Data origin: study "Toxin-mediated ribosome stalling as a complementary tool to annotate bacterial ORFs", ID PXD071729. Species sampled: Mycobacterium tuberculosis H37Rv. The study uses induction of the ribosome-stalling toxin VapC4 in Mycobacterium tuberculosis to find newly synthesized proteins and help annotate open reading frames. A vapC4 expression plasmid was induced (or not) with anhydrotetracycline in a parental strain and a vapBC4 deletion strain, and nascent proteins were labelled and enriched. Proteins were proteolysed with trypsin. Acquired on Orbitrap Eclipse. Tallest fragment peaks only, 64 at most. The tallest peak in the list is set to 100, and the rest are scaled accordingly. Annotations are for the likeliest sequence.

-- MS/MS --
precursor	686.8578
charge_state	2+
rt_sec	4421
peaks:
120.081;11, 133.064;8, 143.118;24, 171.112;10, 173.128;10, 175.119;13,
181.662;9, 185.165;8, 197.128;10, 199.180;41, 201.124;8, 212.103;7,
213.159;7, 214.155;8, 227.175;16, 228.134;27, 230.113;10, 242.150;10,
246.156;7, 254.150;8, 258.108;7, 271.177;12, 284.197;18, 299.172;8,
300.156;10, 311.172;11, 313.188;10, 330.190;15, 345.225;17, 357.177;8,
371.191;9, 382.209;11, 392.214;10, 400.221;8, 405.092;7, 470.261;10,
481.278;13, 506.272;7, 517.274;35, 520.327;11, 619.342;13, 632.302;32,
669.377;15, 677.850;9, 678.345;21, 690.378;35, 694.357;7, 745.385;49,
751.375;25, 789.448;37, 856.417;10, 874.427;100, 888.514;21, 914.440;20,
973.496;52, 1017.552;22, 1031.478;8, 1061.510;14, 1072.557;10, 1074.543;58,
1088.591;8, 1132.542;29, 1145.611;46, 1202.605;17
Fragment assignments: 175.12 is y1; 246.16 is y2; 345.23 is y3; 517.27 is y5; 632.30 is y6; 745.39 is y7; 874.43 is y8; 973.50 is y9; 1074.54 is y10; 1202.61 is y12; 171.11 is b2; 228.13 is b3; 299.17 is b4; 400.22 is b5; 856.42 is y8-H2O; 382.21 is b5-H2O; 481.28 is b6-H2O; 143.12 is a2; 271.18 is a4; 677.85 is parent-H2O^2; 678.35 is parent-NH3^2; 173.13 is int TV-CO; 201.12 is int TV; 212.10 is int GAT-H2O; 230.11 is int GAT; 242.15 is int LGA
Proposed peptides:
1. GLGATVELDGDVAR | 0.99
PTMs: none
Formula: C57H97N17O22
Monoisotopic mass: 1371.6994 Da
Mass error: +1.2 ppm
Bonds covered: 11 of 13
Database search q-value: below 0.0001
Observed mass: 1371.701 Da
Stretches of unproven order: G1-L2, G10-D11
Likely co-fragmented peptide: LLGAEVVAVQTGSK (2+, m/z 686.40): 227.18 is b2; 284.20 is b3; 392.21 is y4; 619.34 is y6; 690.38 is y7; 789.45 is y8; 888.51 is y9; 1017.55 is y10; 1088.59 is y11; 1145.61 is y12